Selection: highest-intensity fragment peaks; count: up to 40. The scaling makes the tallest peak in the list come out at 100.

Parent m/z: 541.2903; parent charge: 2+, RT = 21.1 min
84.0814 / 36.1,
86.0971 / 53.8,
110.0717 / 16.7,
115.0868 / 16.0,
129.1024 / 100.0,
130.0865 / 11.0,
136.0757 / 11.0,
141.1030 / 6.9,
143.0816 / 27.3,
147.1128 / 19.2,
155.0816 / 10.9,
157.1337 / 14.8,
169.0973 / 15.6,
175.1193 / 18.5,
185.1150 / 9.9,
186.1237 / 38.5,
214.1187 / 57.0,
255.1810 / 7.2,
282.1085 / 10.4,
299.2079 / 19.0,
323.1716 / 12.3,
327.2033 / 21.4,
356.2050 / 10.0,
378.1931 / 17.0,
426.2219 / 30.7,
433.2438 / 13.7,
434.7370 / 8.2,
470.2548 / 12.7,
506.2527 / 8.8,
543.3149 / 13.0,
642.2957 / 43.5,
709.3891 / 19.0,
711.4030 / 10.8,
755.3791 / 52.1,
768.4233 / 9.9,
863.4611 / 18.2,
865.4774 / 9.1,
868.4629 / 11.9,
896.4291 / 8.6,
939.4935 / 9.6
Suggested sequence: AAAIITDHGGR
Posterior probability: 0.99
Competing matches: none in contention
Mods: none | Elemental formula: C45H76N16O15 | Share of listed intensity explained: 54% | Cleavages seen: 6 of 10 | Residues the ladder does not order: T6-D7, H8-G10
Peak assignments:
86.10 imm. L/I
110.07 imm. H
115.09 a2
143.08 b2
175.12 y1
186.12 a3
214.12 b3
299.21 a4
327.20 b4
378.19 y7++
426.22 y4
434.74 y8++
470.25 y9++
642.30 y6
755.38 y7
868.46 y8
939.49 y9

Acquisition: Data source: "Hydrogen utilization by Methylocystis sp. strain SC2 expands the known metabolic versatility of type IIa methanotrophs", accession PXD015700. The biological material was derived from Methylocystis hydrogenophila. The study tests whether the type IIa methanotroph Methylocystis sp. strain SC2 can use hydrogen together with methane to raise biomass and protein yield. Cultures were grown at different CH4/O2 ratios with or without added H2, and their proteomes were compared by label-free proteomics. Recorded for this sample: strain: SC2; material: cells. Cleaved with trypsin. Acquired on Q Exactive.